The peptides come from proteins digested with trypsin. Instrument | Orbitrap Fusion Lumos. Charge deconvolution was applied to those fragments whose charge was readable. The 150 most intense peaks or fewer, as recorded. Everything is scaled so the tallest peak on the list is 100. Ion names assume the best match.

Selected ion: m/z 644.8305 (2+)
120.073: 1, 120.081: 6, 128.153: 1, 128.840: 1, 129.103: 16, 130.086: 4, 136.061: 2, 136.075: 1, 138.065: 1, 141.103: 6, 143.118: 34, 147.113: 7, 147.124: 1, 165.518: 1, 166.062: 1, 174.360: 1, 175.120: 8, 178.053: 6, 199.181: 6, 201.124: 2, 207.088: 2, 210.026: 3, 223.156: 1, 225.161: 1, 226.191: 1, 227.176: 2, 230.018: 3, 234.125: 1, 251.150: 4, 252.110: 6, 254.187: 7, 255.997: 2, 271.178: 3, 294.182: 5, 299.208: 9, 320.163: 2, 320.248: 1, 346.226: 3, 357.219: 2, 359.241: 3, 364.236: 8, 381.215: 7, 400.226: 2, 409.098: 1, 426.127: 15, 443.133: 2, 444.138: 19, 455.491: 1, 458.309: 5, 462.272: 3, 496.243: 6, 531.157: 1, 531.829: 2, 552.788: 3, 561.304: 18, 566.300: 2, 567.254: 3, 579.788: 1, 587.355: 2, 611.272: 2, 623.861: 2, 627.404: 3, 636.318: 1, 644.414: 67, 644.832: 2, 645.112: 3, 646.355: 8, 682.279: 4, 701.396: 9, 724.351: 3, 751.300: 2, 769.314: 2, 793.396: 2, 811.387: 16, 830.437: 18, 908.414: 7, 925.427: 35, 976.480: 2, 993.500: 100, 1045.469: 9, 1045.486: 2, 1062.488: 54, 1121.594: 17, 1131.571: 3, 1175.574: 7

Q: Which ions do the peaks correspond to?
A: 147.113 y_1, 294.182 y_2, 381.215 y_3, 496.243 y_4, 611.272 y_5, 724.351 y_6, 811.387 y_7, 925.427 y_8, 1062.488 y_9, 1175.574 y_10, 227.176 b_2, 364.236 b_3, 129.103 y_1-H2O, 130.086 y_1-NH3, 1045.469 y_9-NH3, 346.226 b_3-H2O, 199.181 a_2, 636.318 precursor-NH3++, 644.832 precursor++, 120.081 imm F

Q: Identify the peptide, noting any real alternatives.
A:
1) ILHNSLDDSFK, very high, 99%

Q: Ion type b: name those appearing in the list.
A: b2 and b3.

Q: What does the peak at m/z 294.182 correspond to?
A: m/z 294.182 is assigned as y_2, that is, the last 2 residues (FK), charge 1+.